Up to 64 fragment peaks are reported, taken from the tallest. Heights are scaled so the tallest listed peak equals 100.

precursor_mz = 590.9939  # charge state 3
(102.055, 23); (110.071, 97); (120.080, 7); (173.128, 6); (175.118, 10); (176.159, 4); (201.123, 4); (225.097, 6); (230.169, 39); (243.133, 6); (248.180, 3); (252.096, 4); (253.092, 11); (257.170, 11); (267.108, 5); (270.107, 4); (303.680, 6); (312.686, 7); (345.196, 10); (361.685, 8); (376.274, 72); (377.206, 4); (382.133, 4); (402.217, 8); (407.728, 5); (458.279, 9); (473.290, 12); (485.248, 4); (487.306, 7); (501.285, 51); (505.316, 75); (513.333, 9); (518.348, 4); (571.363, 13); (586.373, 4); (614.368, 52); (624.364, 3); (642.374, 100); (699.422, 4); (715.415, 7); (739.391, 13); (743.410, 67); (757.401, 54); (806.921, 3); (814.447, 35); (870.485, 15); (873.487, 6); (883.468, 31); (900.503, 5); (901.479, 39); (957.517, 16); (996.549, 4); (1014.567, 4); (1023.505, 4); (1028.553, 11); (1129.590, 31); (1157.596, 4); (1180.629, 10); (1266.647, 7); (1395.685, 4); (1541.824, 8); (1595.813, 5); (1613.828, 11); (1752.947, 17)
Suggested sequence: (tmt)-DGVIEASIDHEK(tmt) (secure, 99%)
Calculated monoisotopic mass: 1769.9565 Da
Matched intensity: 85%
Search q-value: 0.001
From protein: 26S proteasome regulatory subunit RPN3 (NEMVEDRAFT_v1g233482, A7SQQ7)
Location: 406-417
Taxon: Nematostella vectensis
Residues whose order the peaks leave open: none
Ions assigned:
m/z 376.274: y1
m/z 505.316: y2
m/z 642.374: y3
m/z 757.401: y4
m/z 870.485: y5
m/z 957.517: y6
m/z 1028.553: y7
m/z 1157.596: y8
m/z 345.196: b1
m/z 402.217: b2
m/z 501.285: b3
m/z 614.368: b4
m/z 743.410: b5
m/z 814.447: b6
m/z 901.479: b7
m/z 1014.567: b8
m/z 1129.590: b9
m/z 1266.647: b10
m/z 1395.685: b11
m/z 487.306: y2-18
m/z 624.364: y3-18
m/z 312.686: y3-18^2
m/z 739.391: y4-18
m/z 883.468: b7-18
m/z 996.549: b8-18
m/z 473.290: a3
m/z 586.373: a4
m/z 715.415: a5
m/z 873.487: a7
m/z 173.128: internal-SI-28
m/z 201.123: internal-SI
m/z 225.097: internal-DH-28
m/z 243.133: internal-IE
m/z 253.092: internal-DH
m/z 267.108: internal-HE
m/z 382.133: internal-DHE
m/z 102.055: imm(E)
m/z 110.071: imm(H)
m/z 230.169: whole tag

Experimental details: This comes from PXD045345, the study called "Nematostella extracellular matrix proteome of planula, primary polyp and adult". The sample derives from Nematostella vectensis. Recorded for this sample: material: decellularized mesoglea (extracellular matrix). Proteins were cut into peptides with trypsin. Mass spectrometer used: Q Exactive.